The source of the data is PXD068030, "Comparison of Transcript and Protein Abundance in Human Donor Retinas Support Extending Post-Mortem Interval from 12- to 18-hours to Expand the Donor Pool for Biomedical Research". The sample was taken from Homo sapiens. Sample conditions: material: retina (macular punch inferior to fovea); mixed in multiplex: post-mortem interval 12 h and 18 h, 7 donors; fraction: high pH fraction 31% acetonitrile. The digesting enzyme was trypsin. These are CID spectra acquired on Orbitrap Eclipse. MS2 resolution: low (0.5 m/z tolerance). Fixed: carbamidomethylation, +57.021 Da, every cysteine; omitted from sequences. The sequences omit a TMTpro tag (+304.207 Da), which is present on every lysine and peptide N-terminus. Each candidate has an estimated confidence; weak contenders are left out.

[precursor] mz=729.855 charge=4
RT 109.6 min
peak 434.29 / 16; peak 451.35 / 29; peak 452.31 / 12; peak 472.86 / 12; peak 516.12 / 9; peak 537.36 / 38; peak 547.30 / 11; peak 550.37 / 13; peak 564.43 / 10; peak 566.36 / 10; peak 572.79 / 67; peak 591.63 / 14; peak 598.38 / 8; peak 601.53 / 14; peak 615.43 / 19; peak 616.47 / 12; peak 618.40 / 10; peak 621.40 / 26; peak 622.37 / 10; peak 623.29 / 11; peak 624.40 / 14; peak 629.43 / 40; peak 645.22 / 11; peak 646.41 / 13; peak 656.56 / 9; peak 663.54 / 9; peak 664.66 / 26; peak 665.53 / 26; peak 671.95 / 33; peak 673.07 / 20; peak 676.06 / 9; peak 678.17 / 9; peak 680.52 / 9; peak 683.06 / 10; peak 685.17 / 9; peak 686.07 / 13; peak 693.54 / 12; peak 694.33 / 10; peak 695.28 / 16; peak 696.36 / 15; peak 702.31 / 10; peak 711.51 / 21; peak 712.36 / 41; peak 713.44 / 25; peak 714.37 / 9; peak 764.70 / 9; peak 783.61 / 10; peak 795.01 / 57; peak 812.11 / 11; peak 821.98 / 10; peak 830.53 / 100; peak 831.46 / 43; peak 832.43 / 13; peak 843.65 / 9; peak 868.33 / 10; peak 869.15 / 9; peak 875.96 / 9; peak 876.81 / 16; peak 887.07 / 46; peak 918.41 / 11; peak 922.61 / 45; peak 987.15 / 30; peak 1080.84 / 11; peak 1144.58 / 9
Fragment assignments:
671.95: y11++
795.01: y13++ +M(ox)V
830.53: y14++ +A
887.07: y15++ +L
922.61: y16++ +A
987.15: y17++ +E
615.43: b2 +YF
537.36: b6++
1144.58: b7 +A
629.43: b8++ +L
Top hit: YFTDLEALAM(ox)VTAAFCHDIDHR
Posterior probability: 0.90
Competing matches: none in contention
PTMs: oxidation on M10 | Formula: C123[13C]7H195N31[15N]2O39S2 | Theoretical neutral mass: 2915.3907 Da | Matched intensity: 34% | Cleavages seen: 7 of 21 | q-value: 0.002 | Protein match: Rod cGMP-specific 3',5'-cyclic phosphodiesterase subunit alpha (PDE6A, P16499) | Position in protein: 583-604 | Observed mass: 2915.391 Da